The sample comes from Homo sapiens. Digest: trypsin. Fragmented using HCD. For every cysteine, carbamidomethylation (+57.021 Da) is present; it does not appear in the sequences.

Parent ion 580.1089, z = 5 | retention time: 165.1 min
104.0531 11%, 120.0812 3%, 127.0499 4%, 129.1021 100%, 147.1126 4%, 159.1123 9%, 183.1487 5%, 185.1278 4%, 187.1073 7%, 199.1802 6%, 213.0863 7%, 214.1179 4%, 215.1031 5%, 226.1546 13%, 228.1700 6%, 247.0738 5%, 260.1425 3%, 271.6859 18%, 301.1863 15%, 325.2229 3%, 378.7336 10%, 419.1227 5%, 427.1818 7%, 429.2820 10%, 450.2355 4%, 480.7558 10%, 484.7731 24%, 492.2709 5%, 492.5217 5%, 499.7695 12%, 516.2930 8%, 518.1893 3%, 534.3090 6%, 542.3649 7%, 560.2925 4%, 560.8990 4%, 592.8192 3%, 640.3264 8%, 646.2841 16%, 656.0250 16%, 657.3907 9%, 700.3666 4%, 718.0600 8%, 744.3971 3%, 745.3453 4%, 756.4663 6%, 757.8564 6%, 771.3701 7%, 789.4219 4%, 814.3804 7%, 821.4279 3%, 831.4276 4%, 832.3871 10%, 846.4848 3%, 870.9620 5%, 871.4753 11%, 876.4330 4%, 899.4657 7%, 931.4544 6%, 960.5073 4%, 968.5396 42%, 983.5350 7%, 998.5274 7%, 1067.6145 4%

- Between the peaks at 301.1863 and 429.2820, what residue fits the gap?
  Measured gap 128.0957 versus residue mass 128.0950: a match to lysine (K).

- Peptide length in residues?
  Residue count: 27.

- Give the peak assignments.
  imm. M = 104.0531; y1-H2O = 129.1021; y1 = 147.1126; internal VS-CO = 159.1123; internal VS = 187.1073; internal PD = 213.0863; internal DV = 215.1031; y2-H2O = 226.1546; b2 = 228.1700; internal DM = 247.0738; internal MK = 260.1425; y5²⁺ = 271.6859; y3 = 301.1863; internal VPK = 325.2229; y7²⁺ = 378.7336; internal GDMD = 419.1227; internal PDVD = 427.1818; y4 = 429.2820; y9²⁺ = 484.7731; y10²⁺ = 534.3090; y5 = 542.3649; y26⁵⁺ = 560.2925; internal PKVEGE = 640.3264; b6 = 646.2841; y18³⁺ = 656.0250; y6 = 657.3907; y20³⁺ = 718.0600; y7 = 756.4663; y22³⁺ = 789.4219; b8-H2O = 814.3804; y15²⁺ = 821.4279; b8 = 832.3871; y16²⁺ = 870.9620; b9 = 931.4544; y9 = 968.5396; y18²⁺ = 983.5350; y10 = 1067.6145

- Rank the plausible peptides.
  VKGDMDVSVPKVEGEMKVPDVDIKGPK
How sure: very strong, 99%